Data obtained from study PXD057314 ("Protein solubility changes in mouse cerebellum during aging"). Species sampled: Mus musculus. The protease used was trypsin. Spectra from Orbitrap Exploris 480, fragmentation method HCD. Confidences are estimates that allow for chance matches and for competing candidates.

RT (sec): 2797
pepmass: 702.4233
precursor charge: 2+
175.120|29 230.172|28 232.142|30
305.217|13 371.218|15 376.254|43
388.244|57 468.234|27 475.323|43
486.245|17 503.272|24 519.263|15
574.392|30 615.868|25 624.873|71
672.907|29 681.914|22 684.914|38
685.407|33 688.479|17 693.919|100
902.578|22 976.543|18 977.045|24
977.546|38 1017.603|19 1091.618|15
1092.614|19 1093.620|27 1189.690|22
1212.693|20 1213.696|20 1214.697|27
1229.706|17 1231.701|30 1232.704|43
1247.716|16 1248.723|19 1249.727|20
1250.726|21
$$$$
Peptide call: [+304.2071]-AVVIVDDRGR - secure, 99%
Chemical formula: C54[13C]7H107N17[15N]2O18
Theoretical neutral mass: 1402.8217 Da
Precursor error: +7.4 ppm
Share of listed intensity explained: 32%
Backbone bonds with an ion: 7 of 9
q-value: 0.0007
Residues the ladder does not order: I4-D6
Peaks accounted for: 175.120 = y1, 232.142 = y2, 388.244 = y3, 503.272 = y4, 376.254 = b1, 475.323 = b2, 574.392 = b3, 371.218 = y3-NH3, 486.245 = y4-NH3, 1212.693 = b9-NH3, 305.217 = intact tag, 1213.696 = b9-NH3 M+1, 1214.697 = b9-NH3 M+2